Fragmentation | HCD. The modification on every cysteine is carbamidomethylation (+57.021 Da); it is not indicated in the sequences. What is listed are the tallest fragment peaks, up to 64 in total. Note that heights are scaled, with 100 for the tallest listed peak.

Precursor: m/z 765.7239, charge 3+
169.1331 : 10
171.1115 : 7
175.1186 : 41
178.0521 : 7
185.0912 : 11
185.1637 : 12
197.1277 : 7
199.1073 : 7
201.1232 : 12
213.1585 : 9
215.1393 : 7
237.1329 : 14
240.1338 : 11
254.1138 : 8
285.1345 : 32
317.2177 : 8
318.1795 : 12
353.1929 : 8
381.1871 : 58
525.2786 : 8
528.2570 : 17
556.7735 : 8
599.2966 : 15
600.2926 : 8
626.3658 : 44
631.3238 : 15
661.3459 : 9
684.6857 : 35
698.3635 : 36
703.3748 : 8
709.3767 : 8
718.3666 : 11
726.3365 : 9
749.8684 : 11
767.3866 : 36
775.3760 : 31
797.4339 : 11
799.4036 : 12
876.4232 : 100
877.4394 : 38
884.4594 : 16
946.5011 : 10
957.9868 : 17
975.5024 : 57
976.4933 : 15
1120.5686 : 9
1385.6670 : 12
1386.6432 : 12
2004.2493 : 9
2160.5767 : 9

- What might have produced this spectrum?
  [Carbamyl]-TVHFAVVITDGHVTGSPCGGIK
Conf.: high, 99%
Alternative assignments: none

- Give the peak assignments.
  * 171.1115 = int(AV)
* 185.0912 = int(SP)
* 185.1637 = int(VI-CO)
* 197.1277 = int(IT-H2O)
* 201.1232 = int(VT)
* 213.1585 = int(VI)
* 215.1393 = int(IT)
* 237.1329 = int(VH)
* 285.1345 = int(HF)
* 317.2177 = y_3
* 318.1795 = int(FAV)
* 353.1929 = a_3
* 381.1871 = b_3
* 528.2570 = b_4
* 556.7735 = y_11^2
* 599.2966 = b_5
* 631.3238 = y_6
* 684.6857 = y_20^3
* 698.3635 = b_6
* 718.3666 = y_7
* 749.8684 = y_15^2
* 775.3760 = y_8
* 797.4339 = b_7
* 799.4036 = y_16^2
* 876.4232 = y_9
* 884.4594 = y_18^2
* 957.9868 = y_19^2
* 975.5024 = y_10
* 1385.6670 = y_14